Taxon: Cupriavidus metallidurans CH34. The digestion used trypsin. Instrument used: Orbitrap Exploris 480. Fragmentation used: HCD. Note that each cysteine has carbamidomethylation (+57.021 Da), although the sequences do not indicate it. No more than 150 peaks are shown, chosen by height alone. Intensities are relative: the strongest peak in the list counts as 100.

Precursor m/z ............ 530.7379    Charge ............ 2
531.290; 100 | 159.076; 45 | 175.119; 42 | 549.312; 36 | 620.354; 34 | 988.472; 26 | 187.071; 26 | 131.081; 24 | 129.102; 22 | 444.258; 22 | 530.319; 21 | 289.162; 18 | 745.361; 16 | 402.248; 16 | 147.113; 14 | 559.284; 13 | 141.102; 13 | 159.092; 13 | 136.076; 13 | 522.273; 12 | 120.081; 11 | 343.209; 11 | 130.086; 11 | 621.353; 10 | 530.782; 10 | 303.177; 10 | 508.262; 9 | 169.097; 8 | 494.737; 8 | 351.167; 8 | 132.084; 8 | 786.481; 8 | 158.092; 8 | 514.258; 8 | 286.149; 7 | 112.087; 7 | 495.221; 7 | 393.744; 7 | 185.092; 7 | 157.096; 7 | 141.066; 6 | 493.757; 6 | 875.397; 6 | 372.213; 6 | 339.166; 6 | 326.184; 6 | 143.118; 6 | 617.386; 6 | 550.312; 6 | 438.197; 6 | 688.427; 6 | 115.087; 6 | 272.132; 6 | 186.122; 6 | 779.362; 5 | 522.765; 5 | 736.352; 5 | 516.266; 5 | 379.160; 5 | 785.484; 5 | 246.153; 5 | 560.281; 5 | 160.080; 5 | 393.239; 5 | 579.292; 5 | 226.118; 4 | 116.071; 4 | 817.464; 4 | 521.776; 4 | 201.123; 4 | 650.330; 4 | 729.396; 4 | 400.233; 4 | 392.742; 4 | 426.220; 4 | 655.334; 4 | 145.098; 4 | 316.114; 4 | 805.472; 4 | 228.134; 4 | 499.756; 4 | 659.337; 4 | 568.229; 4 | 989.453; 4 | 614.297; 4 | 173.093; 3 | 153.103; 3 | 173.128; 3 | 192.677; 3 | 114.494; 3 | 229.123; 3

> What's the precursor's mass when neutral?
1059.461 Da, i.e. (m/z − 1.00728) × 2.

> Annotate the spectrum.
175.119 y1; 246.153 y2; 343.209 y3; 444.258 y4; 559.284 y5; 745.361 y6; 187.071 b2; 316.114 b3; 158.092 y1-NH3; 326.184 y3-NH3; 159.076 a2; 112.087 Imm-R-NH3; 159.092 Imm-W; 160.080 a2 isotope

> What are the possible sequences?
DAEWDTPAR
Probability: 99%

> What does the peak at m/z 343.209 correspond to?
m/z 343.209 is due to y3, that is, the last 3 residues (PAR), charge 1+.

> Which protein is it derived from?
Monooxygenase, FAD-binding:FAD dependent oxidoreductase:Tryptophan halogenase (Rmet_4387, Q1LF24), residues 265 to 273.

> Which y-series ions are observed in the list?
y1, y2, y3, y4, y5 and y6.